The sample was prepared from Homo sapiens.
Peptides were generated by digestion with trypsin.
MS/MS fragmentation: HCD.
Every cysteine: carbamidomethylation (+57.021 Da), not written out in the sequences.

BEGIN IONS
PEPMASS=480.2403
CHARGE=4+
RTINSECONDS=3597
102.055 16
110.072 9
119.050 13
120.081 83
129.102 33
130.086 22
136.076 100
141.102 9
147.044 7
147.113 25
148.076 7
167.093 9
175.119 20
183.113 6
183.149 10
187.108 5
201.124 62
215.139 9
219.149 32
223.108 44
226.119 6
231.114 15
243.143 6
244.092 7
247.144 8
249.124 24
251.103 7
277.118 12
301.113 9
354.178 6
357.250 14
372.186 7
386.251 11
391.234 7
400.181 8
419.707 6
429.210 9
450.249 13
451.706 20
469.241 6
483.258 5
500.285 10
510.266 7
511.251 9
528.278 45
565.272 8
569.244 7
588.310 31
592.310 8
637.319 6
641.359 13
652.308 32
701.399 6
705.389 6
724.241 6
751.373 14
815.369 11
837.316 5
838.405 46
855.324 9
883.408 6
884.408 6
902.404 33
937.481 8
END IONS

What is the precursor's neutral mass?
Neutral mass: 1916.932 Da; formula: (m/z − 1.00728) × 4.

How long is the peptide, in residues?
Residues: 16.

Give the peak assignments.
102.055 = imm E; 120.081 = imm F; 136.076 = imm Y; 175.119 = y1; 187.108 = VS internal; 219.149 = FV-CO internal; 223.108 = SY-CO internal; 226.119 = b2-NH3; 243.143 = b2; 244.092 = NE internal; 247.144 = FV internal; 249.124 = EF-CO internal; 251.103 = SY internal; 277.118 = EF internal; 301.113 = NEG internal; 354.178 = b3-H2O; 372.186 = b3; 386.251 = y3-CH4SO; 400.181 = NEGV internal; 419.707 = y14^4+; 429.210 = b4; 450.249 = y3; 451.706 = y7^2+; 500.285 = a5; 510.266 = b5-H2O; 511.251 = b5-NH3; 528.278 = b5; 565.272 = y4; 588.310 = y5-CH4SO; 641.359 = b6; 652.308 = y5; 751.373 = y6-CH4SO; 815.369 = y6; 838.405 = y14^2+; 902.404 = y7

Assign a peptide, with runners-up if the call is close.
KNEGVIEFVSYSDM[+15.9949]KR
Confidence in the match: very strong